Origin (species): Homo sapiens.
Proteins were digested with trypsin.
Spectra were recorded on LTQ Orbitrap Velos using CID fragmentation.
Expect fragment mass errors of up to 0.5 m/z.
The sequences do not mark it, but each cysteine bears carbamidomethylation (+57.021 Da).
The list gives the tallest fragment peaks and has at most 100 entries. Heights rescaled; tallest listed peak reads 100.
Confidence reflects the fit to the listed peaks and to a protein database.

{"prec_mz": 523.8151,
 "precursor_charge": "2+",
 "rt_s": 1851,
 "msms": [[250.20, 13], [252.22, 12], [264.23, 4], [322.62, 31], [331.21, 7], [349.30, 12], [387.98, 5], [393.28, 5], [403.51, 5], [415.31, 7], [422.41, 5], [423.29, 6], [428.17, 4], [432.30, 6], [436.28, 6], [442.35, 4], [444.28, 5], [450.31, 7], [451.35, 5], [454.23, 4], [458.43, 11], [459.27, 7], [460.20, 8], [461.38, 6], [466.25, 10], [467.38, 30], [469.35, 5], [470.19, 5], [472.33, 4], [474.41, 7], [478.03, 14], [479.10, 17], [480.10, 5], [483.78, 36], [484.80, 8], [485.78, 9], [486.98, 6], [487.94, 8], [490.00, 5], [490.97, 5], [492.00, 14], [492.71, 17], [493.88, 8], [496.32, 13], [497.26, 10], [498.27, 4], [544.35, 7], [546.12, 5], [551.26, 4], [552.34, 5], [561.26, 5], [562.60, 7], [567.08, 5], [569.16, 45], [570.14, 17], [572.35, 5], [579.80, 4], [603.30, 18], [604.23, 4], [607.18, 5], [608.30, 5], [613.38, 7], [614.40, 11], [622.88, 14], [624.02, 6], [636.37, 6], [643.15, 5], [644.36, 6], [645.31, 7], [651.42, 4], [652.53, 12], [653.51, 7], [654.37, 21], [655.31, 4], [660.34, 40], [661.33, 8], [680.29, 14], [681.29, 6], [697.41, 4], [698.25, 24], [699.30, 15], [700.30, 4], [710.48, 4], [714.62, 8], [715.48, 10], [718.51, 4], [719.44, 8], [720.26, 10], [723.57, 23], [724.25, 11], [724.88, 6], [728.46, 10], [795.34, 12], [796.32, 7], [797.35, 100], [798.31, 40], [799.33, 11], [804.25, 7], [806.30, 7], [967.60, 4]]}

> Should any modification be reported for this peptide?
Yes, as follows: a heavy SILAC label on K2 and a heavy SILAC label on K9.

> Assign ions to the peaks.
250.20 -> b2; 252.22 -> y2; 331.21 -> b3-H2O; 349.30 -> b3; 460.20 -> b4-H2O; 467.38 -> y8++; 569.16 -> y5; 570.14 -> y5 isotope; 614.40 -> b6-H2O; 680.29 -> y6-H2O; 698.25 -> y6; 795.34 -> b7; 796.32 -> b7 isotope; 797.35 -> y7; 798.31 -> y7 isotope

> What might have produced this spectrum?
- LK(+8)VEPGYPK(+8) (confident)

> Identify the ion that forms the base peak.
The ion at m/z 797.35 is y7, corresponding to the last 7 residues (VEPGYPK), charge 1+.

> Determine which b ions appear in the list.
b2, b3 and b7.